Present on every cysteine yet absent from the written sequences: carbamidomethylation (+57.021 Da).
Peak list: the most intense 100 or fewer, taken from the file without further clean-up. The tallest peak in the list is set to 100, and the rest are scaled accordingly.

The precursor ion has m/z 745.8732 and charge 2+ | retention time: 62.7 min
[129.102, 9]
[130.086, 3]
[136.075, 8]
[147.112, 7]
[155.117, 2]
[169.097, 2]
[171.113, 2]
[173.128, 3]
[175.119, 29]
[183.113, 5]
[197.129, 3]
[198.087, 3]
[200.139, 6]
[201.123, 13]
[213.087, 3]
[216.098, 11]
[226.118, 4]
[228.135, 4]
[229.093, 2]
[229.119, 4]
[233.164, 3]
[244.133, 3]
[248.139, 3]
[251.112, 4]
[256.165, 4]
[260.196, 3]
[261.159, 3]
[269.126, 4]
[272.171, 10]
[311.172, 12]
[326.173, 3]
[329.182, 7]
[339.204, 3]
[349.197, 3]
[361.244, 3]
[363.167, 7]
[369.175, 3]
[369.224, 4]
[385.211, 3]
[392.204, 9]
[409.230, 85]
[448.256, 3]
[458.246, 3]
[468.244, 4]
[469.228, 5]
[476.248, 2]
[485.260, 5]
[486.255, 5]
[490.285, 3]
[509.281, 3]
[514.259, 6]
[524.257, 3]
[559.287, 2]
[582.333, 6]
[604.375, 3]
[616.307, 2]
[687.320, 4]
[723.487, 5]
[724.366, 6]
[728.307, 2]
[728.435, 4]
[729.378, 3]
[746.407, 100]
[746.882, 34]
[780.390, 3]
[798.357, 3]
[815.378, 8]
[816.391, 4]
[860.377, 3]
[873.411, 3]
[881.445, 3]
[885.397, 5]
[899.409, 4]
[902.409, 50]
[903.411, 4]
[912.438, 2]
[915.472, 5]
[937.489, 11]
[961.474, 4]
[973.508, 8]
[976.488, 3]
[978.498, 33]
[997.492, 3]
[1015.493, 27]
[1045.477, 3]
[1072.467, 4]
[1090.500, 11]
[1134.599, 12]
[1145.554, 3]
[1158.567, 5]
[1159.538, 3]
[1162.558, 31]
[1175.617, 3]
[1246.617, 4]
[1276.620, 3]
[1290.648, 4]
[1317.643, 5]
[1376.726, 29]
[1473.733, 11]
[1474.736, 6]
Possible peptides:
1. LSQFLSQYDPHR (confidence 0.99)
Formula: C67H99N19O20 | Theoretical neutral mass: 1489.7314 Da | Precursor error: +0.3 ppm | Share of listed intensity explained: 40% | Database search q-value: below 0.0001 | From protein: EF-hand domain-containing protein (g.40042, A0A1B6FG69) | Protein positions: 199-210 | Order taken from the database: L1-S2, P10-H11
Marked peaks: 136.075 immonium Y; 173.128 a2; 175.119 y1; 183.113 b2-H2O; 198.087 int SQ-H2O; 201.123 b2; 213.087 int DP; 216.098 int SQ; 233.164 int FL-CO; 261.159 int FL; 311.172 b3-H2O; 329.182 b3; 363.167 int SQF; 392.204 y3-NH3; 409.230 y3; 448.256 a4; 476.248 b4; 524.257 y4; 687.320 y5; 798.357 y6-NH3; 815.378 y6; 902.409 y7; 903.411 y7 isotope; 997.492 y8-H2O; 1015.493 y8; 1162.558 y9

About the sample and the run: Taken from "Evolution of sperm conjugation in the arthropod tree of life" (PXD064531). Sample conditions: organism: Cuerna striata; material: spermatostyles (pooled from several males); extract: SDS-PAGE gel slice, in-gel tryptic digest; fraction: gel slice 3. Cleaved with trypsin. Mass spectrometer: Orbitrap Fusion Lumos.